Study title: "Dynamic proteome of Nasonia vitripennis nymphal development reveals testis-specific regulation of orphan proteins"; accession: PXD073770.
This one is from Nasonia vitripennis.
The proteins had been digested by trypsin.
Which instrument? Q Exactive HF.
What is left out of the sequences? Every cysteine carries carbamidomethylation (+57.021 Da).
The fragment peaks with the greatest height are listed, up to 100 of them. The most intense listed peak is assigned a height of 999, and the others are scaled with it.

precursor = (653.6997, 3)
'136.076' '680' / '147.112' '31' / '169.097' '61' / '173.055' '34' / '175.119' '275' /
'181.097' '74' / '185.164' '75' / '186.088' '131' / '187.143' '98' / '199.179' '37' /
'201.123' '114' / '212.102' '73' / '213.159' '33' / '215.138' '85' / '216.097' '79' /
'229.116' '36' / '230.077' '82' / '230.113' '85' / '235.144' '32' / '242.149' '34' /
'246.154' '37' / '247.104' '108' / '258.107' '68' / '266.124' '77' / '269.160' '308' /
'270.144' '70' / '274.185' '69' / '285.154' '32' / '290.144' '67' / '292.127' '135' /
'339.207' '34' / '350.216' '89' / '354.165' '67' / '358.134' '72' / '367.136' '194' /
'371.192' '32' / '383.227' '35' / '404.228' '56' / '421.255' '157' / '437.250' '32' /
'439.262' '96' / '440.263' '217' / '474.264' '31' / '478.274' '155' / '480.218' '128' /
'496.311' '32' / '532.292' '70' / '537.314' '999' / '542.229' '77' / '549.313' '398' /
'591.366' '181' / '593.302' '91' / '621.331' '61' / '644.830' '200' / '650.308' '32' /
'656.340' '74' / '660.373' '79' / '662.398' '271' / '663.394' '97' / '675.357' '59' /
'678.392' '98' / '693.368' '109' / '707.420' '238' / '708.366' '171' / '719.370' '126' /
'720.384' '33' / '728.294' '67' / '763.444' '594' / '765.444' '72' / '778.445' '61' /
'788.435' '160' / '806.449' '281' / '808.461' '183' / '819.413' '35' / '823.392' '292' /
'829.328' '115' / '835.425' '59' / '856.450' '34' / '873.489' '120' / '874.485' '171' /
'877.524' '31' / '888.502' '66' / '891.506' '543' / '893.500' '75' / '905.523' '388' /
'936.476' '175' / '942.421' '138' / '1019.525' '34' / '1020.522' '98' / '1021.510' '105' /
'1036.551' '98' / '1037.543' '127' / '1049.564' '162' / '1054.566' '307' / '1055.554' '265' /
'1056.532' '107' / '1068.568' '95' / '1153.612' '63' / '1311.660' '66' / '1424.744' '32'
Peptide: LVHQISQVYQTIQFVR, confident, 99%
Modifications: none
Calculated mass: 1958.0738 Da
Error: +1.8 ppm
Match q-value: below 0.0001
From protein: Eukaryotic translation initiation factor 3 subunit A (100116055, A0A7M7GFH7)
Position in protein: 439-454
Protein's organism: Nasonia vitripennis
Order taken from the database: L1-V2
Explained peaks:
ion	m/z
imm Y	136.076
y6	763.444
y7	891.506
y4	549.313
b8	905.523
y8	1054.566
b7	806.449
y1	175.119
y5	662.398
b5	591.366
y7-NH3	874.485
b7-H2O	788.435
y3	421.255
b4	478.274
int. YQ	292.127
y8-NH3	1037.543
y7-H2O	873.489
int. IS	201.123
b6	678.392
int. TI-CO	187.143
y8-H2O	1036.551
b9	1068.568
b3	350.216
int. TI	215.138
int. QT	230.113
int. SQ	216.097
b6-H2O	660.373
int. HQ	266.124
a2	185.164
int. QT-H2O	212.102
y4-NH3	532.292
y2	274.185
b8-NH3	888.502
y3-NH3	404.228
int. QI	242.149
b2	213.159
y7-H2O++	437.250
a8	877.524
Further peaks fit a co-eluting peptide: DNHLLGKFDLTGIPPAPR [z=3] - b2 230.077, b3 367.136, y4 440.263, b4 480.218, y5 537.314, b5 593.302, y7 707.420, y8 808.461, b12 1311.660, b13 1424.744